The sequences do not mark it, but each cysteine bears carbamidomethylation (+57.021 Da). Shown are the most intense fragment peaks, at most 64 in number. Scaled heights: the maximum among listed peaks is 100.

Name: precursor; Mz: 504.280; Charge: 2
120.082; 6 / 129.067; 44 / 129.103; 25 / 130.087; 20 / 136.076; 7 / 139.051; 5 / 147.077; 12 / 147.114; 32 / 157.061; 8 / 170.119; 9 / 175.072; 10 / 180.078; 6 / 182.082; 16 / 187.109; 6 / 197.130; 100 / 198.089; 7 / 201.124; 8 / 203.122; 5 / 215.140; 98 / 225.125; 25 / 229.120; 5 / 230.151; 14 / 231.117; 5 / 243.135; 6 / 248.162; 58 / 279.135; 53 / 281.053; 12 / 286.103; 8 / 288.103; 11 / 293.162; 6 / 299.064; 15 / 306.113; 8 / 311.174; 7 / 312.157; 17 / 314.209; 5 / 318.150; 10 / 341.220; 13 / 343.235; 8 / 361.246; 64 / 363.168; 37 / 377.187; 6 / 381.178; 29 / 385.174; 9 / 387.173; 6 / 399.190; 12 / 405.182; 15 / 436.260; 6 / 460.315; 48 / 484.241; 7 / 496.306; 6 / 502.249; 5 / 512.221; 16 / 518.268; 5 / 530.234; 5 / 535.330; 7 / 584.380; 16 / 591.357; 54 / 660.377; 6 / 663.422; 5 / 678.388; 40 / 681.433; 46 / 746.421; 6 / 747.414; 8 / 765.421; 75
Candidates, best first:
* EISSMVLTK | 0.99
Formula: C43H78N10O15S | Calculated monoisotopic mass: 1006.5369 Da | Share of listed intensity explained: 57% | Backbone bonds with an ion: 7 of 8 | Order not fixed by the main ion series: E1-I2
Annotation: 129.103 is y1-18; 130.087 is y1-17; 147.077 is SS-28 internal; 147.114 is y1; 157.061 is SS-18 internal; 175.072 is SS internal; 201.124 is IS internal; 203.122 is MV-28 internal; 215.140 is a2; 225.125 is b2-18; 230.151 is y2-18; 231.117 is MV internal; 243.135 is b2; 248.162 is y2; 288.103 is SSM-18 internal; 306.113 is SSM internal; 312.157 is b3-18; 314.209 is VLT internal; 318.150 is SMV internal; 343.235 is y3-18; 361.246 is y3; 399.190 is b4-18; 405.182 is SSMV internal; 460.315 is y4; 530.234 is b5-18; 591.357 is y5; 660.377 is y6-18; 678.388 is y6; 747.414 is y7-18; 765.421 is y7

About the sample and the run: The origin of the sample is Homo sapiens. The data were collected using HCD fragmentation.